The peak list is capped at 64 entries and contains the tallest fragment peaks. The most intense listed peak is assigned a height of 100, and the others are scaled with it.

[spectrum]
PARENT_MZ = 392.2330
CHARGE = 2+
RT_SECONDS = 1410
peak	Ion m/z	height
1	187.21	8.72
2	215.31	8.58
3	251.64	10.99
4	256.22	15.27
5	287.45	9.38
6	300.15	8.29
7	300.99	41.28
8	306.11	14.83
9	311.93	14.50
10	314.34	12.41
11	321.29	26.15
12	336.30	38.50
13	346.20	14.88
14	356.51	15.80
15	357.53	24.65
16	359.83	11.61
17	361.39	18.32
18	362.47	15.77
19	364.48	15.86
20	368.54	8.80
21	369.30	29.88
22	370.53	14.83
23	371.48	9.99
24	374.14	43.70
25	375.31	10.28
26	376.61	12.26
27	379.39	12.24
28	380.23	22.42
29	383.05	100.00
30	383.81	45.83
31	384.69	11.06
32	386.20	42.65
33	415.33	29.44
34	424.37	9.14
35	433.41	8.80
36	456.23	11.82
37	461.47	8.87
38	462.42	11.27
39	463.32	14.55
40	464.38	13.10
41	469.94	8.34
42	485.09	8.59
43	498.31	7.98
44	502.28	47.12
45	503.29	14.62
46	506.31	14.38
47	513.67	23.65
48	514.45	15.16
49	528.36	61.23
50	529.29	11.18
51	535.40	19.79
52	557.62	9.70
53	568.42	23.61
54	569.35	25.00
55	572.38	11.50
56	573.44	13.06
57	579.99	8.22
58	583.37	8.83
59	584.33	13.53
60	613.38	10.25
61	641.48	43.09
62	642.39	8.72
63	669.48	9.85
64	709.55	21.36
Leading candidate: AALLTER[+10.0083] (98%)
PTMs: a heavy SILAC label on R7; Calculated mass: 782.4526 Da; Bond coverage: 4 of 6; Precursor neutral mass: 782.451 Da; Residues whose order the peaks leave open: E6-R7
Assignments:
| m/z | ion |
|---|---|
| 256.22 | b3+ |
| 314.34 | y2+ |
| 369.30 | b4+ |
| 383.05 | parent-H2O++ |
| 415.33 | y3+ |
| 528.36 | y4+ |
| 529.29 | y4+ 13C |
| 641.48 | y5+ |
| 642.39 | y5+ 13C |

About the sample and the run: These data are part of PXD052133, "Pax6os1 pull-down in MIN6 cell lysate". The sample comes from Mus musculus. Conditions of this sample: strain: MIN6; material: cell lysate; treatment: RNA pull-down; bait: Pax6os1 (heavy) mixed with Slc16a1 3' UTR control (light). The digesting enzyme was trypsin. MS2 spectra: CID, acquired on Orbitrap Fusion. Fragment tolerance: 0.5 m/z.